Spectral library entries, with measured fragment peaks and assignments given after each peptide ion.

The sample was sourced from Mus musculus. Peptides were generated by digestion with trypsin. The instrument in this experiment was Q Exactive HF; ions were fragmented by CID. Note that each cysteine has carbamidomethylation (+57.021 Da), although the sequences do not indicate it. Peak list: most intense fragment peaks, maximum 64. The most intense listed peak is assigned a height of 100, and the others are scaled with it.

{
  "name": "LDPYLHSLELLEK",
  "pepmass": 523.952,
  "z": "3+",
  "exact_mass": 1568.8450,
  "mz_array": [223.149, 226.938, 256.138, 262.125, 271.104, 338.184, 371.234, 374.206, 376.144, 389.239, 415.184, 421.227, 423.242, 441.579, 447.913, 447.924, 453.774, 484.777, 513.241, 531.286, 532.812, 541.320, 556.334, 568.283, 570.313, 580.304, 582.313, 589.319, 598.300, 605.343, 622.856, 624.357, 627.297, 631.394, 658.358, 663.375, 671.380, 671.893, 676.312, 712.383, 719.905, 728.880, 728.900, 744.449, 754.292, 823.431, 831.484, 835.503, 840.434, 852.419, 852.451, 854.425, 906.424, 953.509, 954.516, 968.534, 969.570, 1066.599, 1069.538, 1082.626, 1167.658, 1182.632, 1245.677, 1342.749],
  "intensity_array": [3, 2, 6, 10, 6, 5, 2, 4, 3, 4, 2, 8, 4, 7, 5, 15, 7, 5, 3, 4, 4, 10, 4, 2, 4, 9, 2, 4, 5, 3, 6, 3, 4, 10, 4, 4, 61, 18, 6, 4, 3, 14, 5, 6, 2, 4, 35, 3, 7, 3, 2, 2, 4, 3, 3, 17, 4, 6, 4, 6, 3, 5, 2, 100],
  "ann": ["", "", "", "", "", "internal LHS", "y3-H2O", "internal PYL", "", "y3", "", "", "", "", "", "", "", "y8++", "", "", "y9-NH3++", "y9++", "", "", "", "", "b10-H2O++", "", "internal PYLHS", "", "y10++", "", "", "", "", "", "y11++", "", "", "b12++", "", "y12++", "", "y6", "", "", "y7", "", "", "", "", "", "", "", "", "y8", "", "", "", "", "", "", "", ""]
}
Assignment confidence: 0.99